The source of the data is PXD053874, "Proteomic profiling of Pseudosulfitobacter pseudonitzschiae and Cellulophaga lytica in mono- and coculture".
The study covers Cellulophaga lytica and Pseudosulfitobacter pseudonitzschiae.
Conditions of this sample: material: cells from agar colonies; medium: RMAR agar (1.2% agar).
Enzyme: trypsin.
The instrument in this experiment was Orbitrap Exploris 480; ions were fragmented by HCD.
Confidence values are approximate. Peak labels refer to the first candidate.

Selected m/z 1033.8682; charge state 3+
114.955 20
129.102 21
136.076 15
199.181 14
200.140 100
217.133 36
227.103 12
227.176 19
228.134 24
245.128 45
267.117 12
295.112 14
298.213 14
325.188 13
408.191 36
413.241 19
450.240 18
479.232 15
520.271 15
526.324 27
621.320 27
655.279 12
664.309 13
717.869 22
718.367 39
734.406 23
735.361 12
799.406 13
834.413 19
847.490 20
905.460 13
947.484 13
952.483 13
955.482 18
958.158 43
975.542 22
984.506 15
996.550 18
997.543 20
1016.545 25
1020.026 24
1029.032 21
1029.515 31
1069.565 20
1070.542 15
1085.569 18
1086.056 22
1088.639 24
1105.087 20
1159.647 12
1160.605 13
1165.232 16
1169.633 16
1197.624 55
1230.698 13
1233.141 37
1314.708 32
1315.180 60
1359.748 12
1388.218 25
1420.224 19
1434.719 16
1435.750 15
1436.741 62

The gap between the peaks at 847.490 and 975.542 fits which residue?
Between the peaks lies a gap of 128.052, matching glutamine (Q), for which the residue mass is 128.059.

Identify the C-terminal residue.
Lysine, i.e. K.

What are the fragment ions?
520.271 → y(5)
621.320 → y(6) +T
734.406 → y(7) +I
847.490 → y(8) +L
975.542 → y(9) +Q
1088.639 → y(10) +L
1230.698 → y(12) +AA
1359.748 → y(13) +E
984.506 → y(18)++
1020.026 → y(19)++ +A
1069.565 → y(20)++ +V
1105.087 → y(21)++ +A
1197.624 → y(23)++ +GQ
1233.141 → y(24)++ +A
1388.218 → y(26)++ +FY
1436.741 → y(27)++ +P
958.158 → y(27)+++
228.134 → b(2) +NL
325.188 → b(3) +P
129.102 → y(1)-H2O
1160.605 → y(22)-NH3++
200.140 → a(2)
408.191 → int PFY
479.232 → int PFYA
664.309 → int PFYAGQ
136.076 → imm Y

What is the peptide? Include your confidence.
  NLPFYAGQAVAYGMEKEAALQLITSNTAK [confident]